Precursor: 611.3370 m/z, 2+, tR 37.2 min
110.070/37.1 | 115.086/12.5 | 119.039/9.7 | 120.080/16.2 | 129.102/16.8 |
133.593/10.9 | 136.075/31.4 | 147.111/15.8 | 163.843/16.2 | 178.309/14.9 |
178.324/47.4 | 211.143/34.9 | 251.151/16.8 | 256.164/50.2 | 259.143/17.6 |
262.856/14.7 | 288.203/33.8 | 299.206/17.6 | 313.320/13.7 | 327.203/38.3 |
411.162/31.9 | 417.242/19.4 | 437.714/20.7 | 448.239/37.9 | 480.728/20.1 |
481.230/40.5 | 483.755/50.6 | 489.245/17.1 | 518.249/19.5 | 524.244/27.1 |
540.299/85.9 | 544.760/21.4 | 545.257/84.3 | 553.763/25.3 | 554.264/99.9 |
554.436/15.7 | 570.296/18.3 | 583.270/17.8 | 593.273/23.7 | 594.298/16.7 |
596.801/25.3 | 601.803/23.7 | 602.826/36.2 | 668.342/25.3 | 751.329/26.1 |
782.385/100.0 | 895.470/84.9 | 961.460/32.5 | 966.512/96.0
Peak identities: y2 +LR (288.203), y3 +E (417.242), y5 +NH (668.342), y6 +N (782.385), y7 +L (895.470), y7++ (448.239), y8 +A (966.512), y8++ (483.755), y9++ +L (540.299), b3 +AAL (256.164), b4 +A (327.203), a2 (115.086), a4 (299.206), parent-NH3++ (602.826), immonium H (110.070)
Candidate: AALALNNHELR [99%]
Modified residues: none | Theoretical neutral mass: 1220.6626 Da | Backbone bonds with an ion: 7 of 10 | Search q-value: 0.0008 | Neutral mass: 1220.659 Da

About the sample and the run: Species listed for the study: Yarrowia lipolytica and Rhodotorula toruloides. The sample: strain: IFO0880; material: cells; method: label-free data-dependent acquisition, Orbitrap Fusion Lumos. Enzymatic digestion was performed using trypsin. Fragmented using HCD.